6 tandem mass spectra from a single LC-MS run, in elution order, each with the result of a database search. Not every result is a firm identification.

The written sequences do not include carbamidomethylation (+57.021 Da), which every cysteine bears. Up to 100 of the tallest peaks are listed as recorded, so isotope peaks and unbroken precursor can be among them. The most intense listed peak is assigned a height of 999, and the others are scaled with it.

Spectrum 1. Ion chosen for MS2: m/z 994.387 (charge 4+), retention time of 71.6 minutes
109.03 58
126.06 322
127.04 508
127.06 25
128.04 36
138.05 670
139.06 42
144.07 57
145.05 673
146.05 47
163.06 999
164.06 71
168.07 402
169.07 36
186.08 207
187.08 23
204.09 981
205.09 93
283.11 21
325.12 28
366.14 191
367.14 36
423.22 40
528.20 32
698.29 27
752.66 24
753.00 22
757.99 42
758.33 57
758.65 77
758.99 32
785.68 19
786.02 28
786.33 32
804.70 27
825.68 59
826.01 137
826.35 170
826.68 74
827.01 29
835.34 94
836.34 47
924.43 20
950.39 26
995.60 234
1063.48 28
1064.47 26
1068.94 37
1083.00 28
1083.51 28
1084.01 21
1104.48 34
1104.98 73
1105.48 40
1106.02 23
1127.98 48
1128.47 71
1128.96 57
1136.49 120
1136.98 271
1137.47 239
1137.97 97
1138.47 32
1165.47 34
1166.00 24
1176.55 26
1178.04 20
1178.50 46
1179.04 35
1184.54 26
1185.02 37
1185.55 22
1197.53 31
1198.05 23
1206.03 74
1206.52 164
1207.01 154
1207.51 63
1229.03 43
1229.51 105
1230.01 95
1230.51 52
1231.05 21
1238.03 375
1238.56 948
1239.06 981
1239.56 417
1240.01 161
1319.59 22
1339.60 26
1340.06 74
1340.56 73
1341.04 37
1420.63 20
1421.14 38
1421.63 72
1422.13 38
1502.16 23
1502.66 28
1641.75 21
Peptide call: M(+15.99)YN(+1702.58)CTATHTLLDHCDFEK (confidence 90%)
Chemical formula: C159H248N28O83S3
Theoretical neutral mass: 3973.5208 Da
Matched intensity: 33%
Peak assignments: 423.22: y3 +FEK; 698.29: y5 +CD; 835.34: y6 +H; 1176.55: y9 +LLD; 283.11: a2; 138.05: ox HexNAc fragment; 144.07: ox HexNAc fragment; 168.07: ox HexNAc-2H2O; 186.08: ox HexNAc-H2O; 204.09: ox HexNAc; 366.14: ox HexHexNAc; 528.20: ox Hex2HexNAc; 757.99: Y0+++; 825.68: Y1+++; 1136.49: Y0++; 1238.03: Y1++; 139.06: ox HexNAc fragment isotope; 169.07: ox HexNAc-2H2O isotope; 187.08: ox HexNAc-H2O isotope; 205.09: ox HexNAc isotope; 367.14: ox HexHexNAc isotope; 758.33: Y0+++ isotope; 758.65: Y0+++ 2nd isotope; 758.99: Y0+++ 3rd isotope; 826.01: Y1+++ isotope; 826.35: Y1+++ 2nd isotope; 826.68: Y1+++ 3rd isotope; 836.34: y6 isotope

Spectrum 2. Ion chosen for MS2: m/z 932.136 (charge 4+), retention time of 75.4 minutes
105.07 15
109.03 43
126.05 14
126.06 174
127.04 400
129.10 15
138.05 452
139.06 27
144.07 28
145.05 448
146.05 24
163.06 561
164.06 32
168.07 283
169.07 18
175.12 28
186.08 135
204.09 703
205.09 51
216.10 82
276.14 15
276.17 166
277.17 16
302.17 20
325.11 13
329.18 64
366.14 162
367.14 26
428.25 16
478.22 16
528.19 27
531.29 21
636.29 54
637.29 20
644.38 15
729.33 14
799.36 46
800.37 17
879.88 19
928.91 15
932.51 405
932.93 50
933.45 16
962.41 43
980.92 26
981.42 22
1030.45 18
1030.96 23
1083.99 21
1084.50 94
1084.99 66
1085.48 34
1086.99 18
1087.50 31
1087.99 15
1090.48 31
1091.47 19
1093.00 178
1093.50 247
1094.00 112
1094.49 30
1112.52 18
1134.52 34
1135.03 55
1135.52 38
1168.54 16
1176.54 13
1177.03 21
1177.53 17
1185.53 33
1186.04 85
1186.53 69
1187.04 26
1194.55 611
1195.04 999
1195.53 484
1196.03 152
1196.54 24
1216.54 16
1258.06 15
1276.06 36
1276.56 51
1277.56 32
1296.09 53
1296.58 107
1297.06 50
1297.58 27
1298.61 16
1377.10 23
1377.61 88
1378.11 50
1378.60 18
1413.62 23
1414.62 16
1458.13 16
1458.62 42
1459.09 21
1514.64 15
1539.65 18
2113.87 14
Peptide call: SQLVN(+1540.53)ETHWQYYGTSDTR (confidence 90%)
Chemical formula: C153H233N29O78
Theoretical neutral mass: 3724.5157 Da
Matched intensity: 43%
Peak assignments: 175.12: y1 +R; 276.17: y2 +T; 478.22: y4 +SD; 636.29: y6 +GT; 799.36: y7 +Y; 962.41: y8 +Y; 1090.48: y9 +Q; 1413.62: y11 +HW; 1514.64: y12 +T; 928.91: y15++ +VNE; 216.10: b2 +SQ; 329.18: b3 +L; 428.25: b4 +V; 138.05: ox HexNAc fragment; 144.07: ox HexNAc fragment; 168.07: ox HexNAc-2H2O; 186.08: ox HexNAc-H2O; 204.09: ox HexNAc; 366.14: ox HexHexNAc; 528.19: ox Hex2HexNAc; 1093.00: Y0++; 1194.55: Y1++; 1296.09: Y2++; 1377.10: Y3++; 1458.13: Y4++; 139.06: ox HexNAc fragment isotope; 169.07: ox HexNAc-2H2O isotope; 205.09: ox HexNAc isotope; 277.17: y2 isotope; 367.14: ox HexHexNAc isotope; 637.29: y6 isotope; 800.37: y7 isotope; 1091.47: y9 isotope; 1093.50: Y0++ isotope; 1094.00: Y0++ 2nd isotope; 1296.58: Y2++ isotope; 1414.62: y11 isotope; 1458.62: Y4++ isotope

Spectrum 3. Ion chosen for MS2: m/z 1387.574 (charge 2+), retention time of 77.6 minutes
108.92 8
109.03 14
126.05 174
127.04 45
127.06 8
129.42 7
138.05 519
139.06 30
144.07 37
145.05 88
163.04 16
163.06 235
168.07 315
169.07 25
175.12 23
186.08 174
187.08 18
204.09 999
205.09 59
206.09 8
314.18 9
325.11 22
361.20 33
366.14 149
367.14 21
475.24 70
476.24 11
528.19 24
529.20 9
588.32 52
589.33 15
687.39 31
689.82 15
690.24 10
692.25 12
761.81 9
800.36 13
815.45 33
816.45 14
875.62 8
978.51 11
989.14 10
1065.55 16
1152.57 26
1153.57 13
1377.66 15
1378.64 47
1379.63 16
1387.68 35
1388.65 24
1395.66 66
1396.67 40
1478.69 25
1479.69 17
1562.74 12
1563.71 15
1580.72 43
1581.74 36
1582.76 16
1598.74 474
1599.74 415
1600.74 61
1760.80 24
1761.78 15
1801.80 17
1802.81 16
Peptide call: EN(+1378.48)SSYQVINWR (confidence 90%)
Chemical formula: C113H176N20O60
Theoretical neutral mass: 2773.1336 Da
Matched intensity: 78%
Peak assignments: 175.12: y1 +R; 361.20: y2 +W; 475.24: y3 +N; 588.32: y4 +I; 687.39: y5 +V; 815.45: y6 +Q; 978.51: y7 +Y; 1065.55: y8 +S; 1152.57: y9 +S; 692.25: b6-NH3; 138.05: ox HexNAc fragment; 144.07: ox HexNAc fragment; 168.07: ox HexNAc-2H2O; 186.08: ox HexNAc-H2O; 204.09: ox HexNAc; 366.14: ox HexHexNAc; 528.19: ox Hex2HexNAc; 1395.66: Y0; 1598.74: Y1; 139.06: ox HexNAc fragment isotope; 169.07: ox HexNAc-2H2O isotope; 187.08: ox HexNAc-H2O isotope; 205.09: ox HexNAc isotope; 206.09: ox HexNAc 2nd isotope; 367.14: ox HexHexNAc isotope; 476.24: y3 isotope; 529.20: ox Hex2HexNAc isotope; 589.33: y4 isotope; 816.45: y6 isotope; 1153.57: y9 isotope; 1396.67: Y0 isotope; 1599.74: Y1 isotope; 1600.74: Y1 2nd isotope

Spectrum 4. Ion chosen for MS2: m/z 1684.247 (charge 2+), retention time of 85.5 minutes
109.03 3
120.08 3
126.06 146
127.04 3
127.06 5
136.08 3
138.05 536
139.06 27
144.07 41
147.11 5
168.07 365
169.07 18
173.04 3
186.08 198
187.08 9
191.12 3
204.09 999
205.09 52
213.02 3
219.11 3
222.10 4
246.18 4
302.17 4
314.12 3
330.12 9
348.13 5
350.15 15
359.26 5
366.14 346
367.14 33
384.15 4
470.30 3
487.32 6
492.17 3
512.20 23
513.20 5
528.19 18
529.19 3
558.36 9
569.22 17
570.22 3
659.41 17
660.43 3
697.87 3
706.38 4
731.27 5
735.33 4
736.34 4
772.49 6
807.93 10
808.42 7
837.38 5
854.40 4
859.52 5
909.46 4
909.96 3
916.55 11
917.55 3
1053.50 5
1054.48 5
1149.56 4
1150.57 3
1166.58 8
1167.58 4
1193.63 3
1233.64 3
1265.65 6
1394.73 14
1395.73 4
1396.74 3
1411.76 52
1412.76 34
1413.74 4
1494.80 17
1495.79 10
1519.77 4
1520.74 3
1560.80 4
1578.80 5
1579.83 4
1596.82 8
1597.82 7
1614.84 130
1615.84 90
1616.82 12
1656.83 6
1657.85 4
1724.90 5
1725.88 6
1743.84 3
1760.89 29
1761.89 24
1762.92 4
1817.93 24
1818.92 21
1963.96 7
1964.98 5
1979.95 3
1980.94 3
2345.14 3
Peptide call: not identified

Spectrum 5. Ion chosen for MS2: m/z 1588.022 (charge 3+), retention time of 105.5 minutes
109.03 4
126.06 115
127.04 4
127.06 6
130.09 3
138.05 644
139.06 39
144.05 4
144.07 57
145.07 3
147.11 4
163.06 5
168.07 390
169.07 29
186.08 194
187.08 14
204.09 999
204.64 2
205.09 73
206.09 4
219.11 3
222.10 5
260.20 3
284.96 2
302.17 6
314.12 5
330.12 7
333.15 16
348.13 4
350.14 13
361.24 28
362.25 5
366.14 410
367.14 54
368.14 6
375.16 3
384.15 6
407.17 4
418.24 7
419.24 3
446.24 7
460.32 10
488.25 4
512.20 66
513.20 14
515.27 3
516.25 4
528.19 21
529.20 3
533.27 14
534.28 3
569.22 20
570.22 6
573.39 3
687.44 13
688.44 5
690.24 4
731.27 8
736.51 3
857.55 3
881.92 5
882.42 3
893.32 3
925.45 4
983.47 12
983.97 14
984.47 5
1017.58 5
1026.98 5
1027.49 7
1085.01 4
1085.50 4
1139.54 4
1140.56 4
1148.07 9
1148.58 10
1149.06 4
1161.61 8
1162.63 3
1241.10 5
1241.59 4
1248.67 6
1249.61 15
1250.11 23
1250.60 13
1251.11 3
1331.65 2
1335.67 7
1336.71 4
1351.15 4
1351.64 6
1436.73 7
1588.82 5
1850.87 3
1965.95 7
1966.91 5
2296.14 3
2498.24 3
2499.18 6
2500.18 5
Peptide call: unidentified

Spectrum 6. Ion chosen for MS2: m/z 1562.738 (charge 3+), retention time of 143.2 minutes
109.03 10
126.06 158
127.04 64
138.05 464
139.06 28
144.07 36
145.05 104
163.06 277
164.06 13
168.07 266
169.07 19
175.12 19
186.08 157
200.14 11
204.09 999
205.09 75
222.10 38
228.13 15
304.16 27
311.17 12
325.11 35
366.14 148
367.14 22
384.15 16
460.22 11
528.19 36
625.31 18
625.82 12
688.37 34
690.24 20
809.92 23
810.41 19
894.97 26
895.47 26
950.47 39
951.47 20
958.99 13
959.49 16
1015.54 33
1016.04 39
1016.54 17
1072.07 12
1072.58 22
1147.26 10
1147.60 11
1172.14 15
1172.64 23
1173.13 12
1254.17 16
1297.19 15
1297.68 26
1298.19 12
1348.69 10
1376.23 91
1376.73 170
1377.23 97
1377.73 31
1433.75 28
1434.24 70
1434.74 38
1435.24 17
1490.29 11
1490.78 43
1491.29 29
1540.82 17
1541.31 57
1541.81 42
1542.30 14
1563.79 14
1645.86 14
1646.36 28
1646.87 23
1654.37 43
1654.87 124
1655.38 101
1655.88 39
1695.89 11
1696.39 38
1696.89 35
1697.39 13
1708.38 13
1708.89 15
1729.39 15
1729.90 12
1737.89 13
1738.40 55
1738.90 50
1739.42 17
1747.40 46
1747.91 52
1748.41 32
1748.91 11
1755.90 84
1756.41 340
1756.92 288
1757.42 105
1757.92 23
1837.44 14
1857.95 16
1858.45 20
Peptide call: N(+1378.48)LTIDGTSYSLILQGLGNVVALDFDRVEER (confidence 90%)
Chemical formula: C197H321N41O89
Theoretical neutral mass: 4685.1853 Da
Matched intensity: 76%
Peak assignments: 175.12: y1 +R; 304.16: y2 +E; 688.37: y5 +RVE; 950.47: y7 +FD; 625.31: y10++ +ALD; 1348.69: y11 +V; 809.92: y14++ +GNV; 894.97: y16++ +GL; 958.99: y17++ +Q; 1015.54: y18++ +L; 1072.07: y19++ +I; 1172.14: y21++ +SL; 1297.19: y23++ +SY; 1376.23: y25++ +GT; 1433.75: y26++ +D; 1490.29: y27++ +I; 1540.82: y28++ +T; 228.13: b2 +NL; 311.17: b3-H2O; 200.14: a2; 138.05: ox HexNAc fragment; 144.07: ox HexNAc fragment; 168.07: ox HexNAc-2H2O; 186.08: ox HexNAc-H2O; 204.09: ox HexNAc; 366.14: ox HexHexNAc; 528.19: ox Hex2HexNAc; 1654.37: Y0++; 1755.90: Y1++; 139.06: ox HexNAc fragment isotope; 169.07: ox HexNAc-2H2O isotope; 205.09: ox HexNAc isotope; 367.14: ox HexHexNAc isotope; 625.82: y10++ isotope; 810.41: y14++ isotope; 895.47: y16++ isotope; 951.47: y7 isotope; 959.49: y17++ isotope; 1016.04: y18++ isotope; 1016.54: y18++ 2nd isotope; 1072.58: y19++ isotope; 1172.64: y21++ isotope; 1297.68: y23++ isotope; 1298.19: y23++ 2nd isotope; 1376.73: y25++ isotope; 1377.23: y25++ 2nd isotope; 1377.73: y25++ 3rd isotope; 1434.24: y26++ isotope; 1434.74: y26++ 2nd isotope; 1435.24: y26++ 3rd isotope; 1541.31: y28++ isotope; 1541.81: y28++ 2nd isotope; 1542.30: y28++ 3rd isotope; 1654.87: Y0++ isotope; 1655.38: Y0++ 2nd isotope; 1655.88: Y0++ 3rd isotope; 1756.41: Y1++ isotope; 1756.92: Y1++ 2nd isotope; 1757.42: Y1++ 3rd isotope

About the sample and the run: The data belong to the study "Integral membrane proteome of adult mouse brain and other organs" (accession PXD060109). The sample material stems from Mus musculus. Proteolytic enzyme: trypsin.